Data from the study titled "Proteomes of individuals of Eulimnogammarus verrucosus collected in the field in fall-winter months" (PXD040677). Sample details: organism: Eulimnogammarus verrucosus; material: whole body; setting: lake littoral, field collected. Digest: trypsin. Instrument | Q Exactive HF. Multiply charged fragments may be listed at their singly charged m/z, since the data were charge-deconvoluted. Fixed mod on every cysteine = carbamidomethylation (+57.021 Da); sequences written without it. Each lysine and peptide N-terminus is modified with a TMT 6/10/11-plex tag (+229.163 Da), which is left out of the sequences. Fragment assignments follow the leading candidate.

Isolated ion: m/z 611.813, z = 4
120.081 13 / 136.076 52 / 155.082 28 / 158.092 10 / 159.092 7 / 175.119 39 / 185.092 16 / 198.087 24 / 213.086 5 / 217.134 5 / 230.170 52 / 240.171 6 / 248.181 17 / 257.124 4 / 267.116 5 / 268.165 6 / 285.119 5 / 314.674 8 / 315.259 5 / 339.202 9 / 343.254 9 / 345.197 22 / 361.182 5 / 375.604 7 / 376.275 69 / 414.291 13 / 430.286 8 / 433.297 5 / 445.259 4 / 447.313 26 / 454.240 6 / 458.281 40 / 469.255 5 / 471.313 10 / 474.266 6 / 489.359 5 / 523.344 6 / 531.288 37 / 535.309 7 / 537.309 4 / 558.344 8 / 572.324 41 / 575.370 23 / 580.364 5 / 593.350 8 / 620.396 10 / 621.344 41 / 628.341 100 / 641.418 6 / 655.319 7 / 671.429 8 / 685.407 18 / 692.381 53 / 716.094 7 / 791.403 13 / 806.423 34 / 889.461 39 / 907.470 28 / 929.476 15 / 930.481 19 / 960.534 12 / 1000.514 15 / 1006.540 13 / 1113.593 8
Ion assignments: y1+ +R (175.119); y3+ +AD (361.182); y4+ +I (474.266); y5+ +G (531.288); y6+ +P (628.341); y6++ (314.674); y7+ +Y (791.403); b1+ +D (345.197); b2+ +L (458.281); b3+ +Y (621.344); b4+ +A (692.381); b5+ +N (806.423); b6+ +T (907.470); b7+ +V (1006.540); y1-NH3+ (158.092); b6-H2O+ (889.461); a2+ (430.286); a3+ (593.350); int. PG (155.082); int. PGI (268.165); int. PGIA (339.202); immonium Y (136.076); whole tag (230.170)
Suggested sequence: DLYANTVLSGGTTMYPGIADR (99%)
Mods: only the fixed ones | Formula: C104[13C]4H171N26[15N]O35S | Calculated mass: 2443.2256 Da | Matched intensity: 57%